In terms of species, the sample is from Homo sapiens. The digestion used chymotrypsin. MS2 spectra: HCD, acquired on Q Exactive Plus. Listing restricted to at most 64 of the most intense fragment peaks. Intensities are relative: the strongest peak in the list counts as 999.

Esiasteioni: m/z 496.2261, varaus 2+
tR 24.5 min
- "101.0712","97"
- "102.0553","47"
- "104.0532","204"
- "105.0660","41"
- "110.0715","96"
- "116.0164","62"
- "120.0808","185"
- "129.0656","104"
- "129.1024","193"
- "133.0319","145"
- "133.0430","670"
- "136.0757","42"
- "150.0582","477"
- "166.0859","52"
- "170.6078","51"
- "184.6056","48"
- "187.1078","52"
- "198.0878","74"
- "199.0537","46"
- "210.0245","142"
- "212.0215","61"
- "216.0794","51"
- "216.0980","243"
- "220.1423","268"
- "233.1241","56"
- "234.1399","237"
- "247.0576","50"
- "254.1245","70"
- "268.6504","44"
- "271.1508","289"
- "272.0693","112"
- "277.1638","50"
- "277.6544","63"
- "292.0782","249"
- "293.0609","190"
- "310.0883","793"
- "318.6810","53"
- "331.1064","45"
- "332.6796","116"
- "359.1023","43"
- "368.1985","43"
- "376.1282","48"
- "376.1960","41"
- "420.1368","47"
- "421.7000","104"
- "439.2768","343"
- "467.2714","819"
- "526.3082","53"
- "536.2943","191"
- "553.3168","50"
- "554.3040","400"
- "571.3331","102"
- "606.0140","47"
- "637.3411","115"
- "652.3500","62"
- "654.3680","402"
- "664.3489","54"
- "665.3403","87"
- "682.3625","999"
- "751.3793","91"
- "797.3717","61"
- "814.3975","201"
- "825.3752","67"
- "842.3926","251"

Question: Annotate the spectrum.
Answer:
150.0582: y1
310.0883: y2
271.1508: b2
467.2714: b4
234.1399: b4(2+)
554.3040: b5
277.6544: b5(2+)
682.3625: b6
842.3926: b7
421.7000: b7(2+)
292.0782: y2-H2O
420.1368: y3-H2O
254.1245: b2-NH3
536.2943: b5-H2O
268.6504: b5-H2O(2+)
664.3489: b6-H2O
665.3403: b6-NH3
332.6796: b6-H2O(2+)
439.2768: a4
526.3082: a5
654.3680: a6
814.3975: a7
187.1078: internal-VS
198.0878: internal-SQ-H2O
216.0980: internal-SQ
376.1282: internal-SQC[Carbamidomethyl]
101.0712: immonium Q
104.0532: immonium M
133.0430: immonium C(cam)

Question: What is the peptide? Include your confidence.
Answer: RNPVSQC[Carbamidomethyl]M
Estimated confidence: 99%
Could also be: none found

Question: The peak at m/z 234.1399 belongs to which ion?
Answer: The peak at m/z 234.1399 is the ion b4(2+), which here means the first 4 residues (RNPV), charge 2+.

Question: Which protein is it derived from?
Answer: TAR DNA-binding protein 43 (TARDBP, Q13148), residues 44 to 51.